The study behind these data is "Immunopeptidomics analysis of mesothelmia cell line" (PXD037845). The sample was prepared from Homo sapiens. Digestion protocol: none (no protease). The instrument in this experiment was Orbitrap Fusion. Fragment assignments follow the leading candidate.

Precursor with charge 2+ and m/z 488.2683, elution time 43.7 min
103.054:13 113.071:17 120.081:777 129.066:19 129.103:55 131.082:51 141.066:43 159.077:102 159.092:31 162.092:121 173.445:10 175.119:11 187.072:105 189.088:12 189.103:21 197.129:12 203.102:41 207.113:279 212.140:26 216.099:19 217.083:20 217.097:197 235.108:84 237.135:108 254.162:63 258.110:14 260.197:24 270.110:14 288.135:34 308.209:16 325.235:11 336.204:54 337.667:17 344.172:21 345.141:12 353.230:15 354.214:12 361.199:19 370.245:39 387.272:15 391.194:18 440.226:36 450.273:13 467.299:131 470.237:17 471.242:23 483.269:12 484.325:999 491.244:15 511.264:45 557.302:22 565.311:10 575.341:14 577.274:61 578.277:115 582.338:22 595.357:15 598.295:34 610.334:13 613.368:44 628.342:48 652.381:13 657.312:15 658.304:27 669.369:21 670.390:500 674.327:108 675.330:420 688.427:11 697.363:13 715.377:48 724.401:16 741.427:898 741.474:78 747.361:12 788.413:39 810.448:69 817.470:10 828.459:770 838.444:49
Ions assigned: 387.272 y3 +RVL | 484.325 y4 +P | 613.368 y5 +E | 670.390 y6 +G | 741.427 y7 +A | 828.459 y8 +S | 235.108 b2 +FS | 370.245 y3-NH3 | 467.299 y4-NH3 | 595.357 y5-H2O | 652.381 y6-H2O | 724.401 y7-NH3 | 810.448 y8-H2O | 217.097 b2-H2O | 288.135 b3-H2O | 207.113 a2 | 129.066 internal AG | 131.082 internal SA-CO | 141.066 internal SA-H2O | 159.077 internal SA | 187.072 internal GE | 216.099 internal SAG | 254.162 internal PR | 258.110 internal AGE | 345.141 internal SAGE | 353.230 internal PRV | 440.226 internal GEPR | 120.081 imm F
Candidate: FSAGEPRVL 99%
Explained intensity: 73% | Cleavages seen: 6 of 8 | Protein match: N-alpha-acetyltransferase 38, NatC auxiliary subunit (NAA38, Q9BRA0) | Species: Homo sapiens | Observed mass: 974.522 Da | Residues whose order the peaks leave open: R7-L9